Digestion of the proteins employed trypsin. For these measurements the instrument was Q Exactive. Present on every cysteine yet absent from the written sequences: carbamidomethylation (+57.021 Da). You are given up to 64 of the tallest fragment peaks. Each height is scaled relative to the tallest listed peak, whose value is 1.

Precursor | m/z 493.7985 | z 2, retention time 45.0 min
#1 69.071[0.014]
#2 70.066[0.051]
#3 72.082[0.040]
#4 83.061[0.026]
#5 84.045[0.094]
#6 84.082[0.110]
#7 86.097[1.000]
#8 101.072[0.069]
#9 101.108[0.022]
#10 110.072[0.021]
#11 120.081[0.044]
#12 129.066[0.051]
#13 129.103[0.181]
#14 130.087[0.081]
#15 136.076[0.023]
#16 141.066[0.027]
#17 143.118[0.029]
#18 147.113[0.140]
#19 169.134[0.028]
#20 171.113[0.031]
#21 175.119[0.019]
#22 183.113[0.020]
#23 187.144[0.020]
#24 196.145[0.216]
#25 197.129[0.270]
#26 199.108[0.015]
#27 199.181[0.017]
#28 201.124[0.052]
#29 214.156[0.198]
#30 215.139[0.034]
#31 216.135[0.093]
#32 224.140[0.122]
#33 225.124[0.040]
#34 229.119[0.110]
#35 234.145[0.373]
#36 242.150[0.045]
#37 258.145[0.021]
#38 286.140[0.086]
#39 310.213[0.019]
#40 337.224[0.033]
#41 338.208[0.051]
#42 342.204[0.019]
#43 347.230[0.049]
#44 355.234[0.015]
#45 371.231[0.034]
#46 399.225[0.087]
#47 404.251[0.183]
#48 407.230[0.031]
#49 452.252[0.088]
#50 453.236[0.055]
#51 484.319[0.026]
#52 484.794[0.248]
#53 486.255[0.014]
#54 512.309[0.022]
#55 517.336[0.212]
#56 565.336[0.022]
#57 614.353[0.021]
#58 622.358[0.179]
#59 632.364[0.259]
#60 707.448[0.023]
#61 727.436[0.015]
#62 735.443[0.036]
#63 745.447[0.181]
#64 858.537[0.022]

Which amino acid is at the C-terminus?
It is lysine (K).

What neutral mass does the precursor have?
985.582 Da, which is the difference m/z − 1.00728 multiplied by 2.

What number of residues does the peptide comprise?
A total of 9 residues.

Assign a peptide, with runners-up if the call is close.
QLLDLGISK
Reliability: secure, 99%

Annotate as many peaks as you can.
86.097 -> immonium L/I; 234.145 -> y_2; 632.364 -> y_6; 484.794 -> parent-H2O^2; 517.336 -> y_5; 214.156 -> a_2; 404.251 -> y_4; 129.103 -> y_1-H2O; 745.447 -> y_7; 622.358 -> b_6-H2O; 147.113 -> y_1; 224.140 -> b_2-H2O; 229.119 -> int LD; 84.082 -> immonium K-NH3; 84.045 -> immonium Q-NH3; 216.135 -> y_2-H2O; 452.252 -> b_4-H2O; 399.225 -> int LDLG; 286.140 -> int DLG; 130.087 -> y_1-NH3; 101.072 -> a_1; 453.236 -> b_4-NH3; 201.124 -> int IS; 338.208 -> b_3-NH3; 347.230 -> y_3; 242.150 -> b_2; 225.124 -> b_2-NH3; 735.443 -> b_7-H2O; 371.231 -> int LGIS; 337.224 -> b_3-H2O; 171.113 -> int LG; 143.118 -> int LG-CO; 858.537 -> y_8; 101.108 -> immonium K; 565.336 -> b_5-H2O; 258.145 -> int GIS; 614.353 -> y_6-H2O; 183.113 -> int IS-H2O; 342.204 -> int LLD; 355.234 -> b_3; 727.436 -> y_7-H2O

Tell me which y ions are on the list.
y1, y2, y3, y4, y5, y6, y7 and y8.

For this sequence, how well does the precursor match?
With a calculated m/z of 493.7977, the error comes to +1.7 ppm.

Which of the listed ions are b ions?
b2 and b3.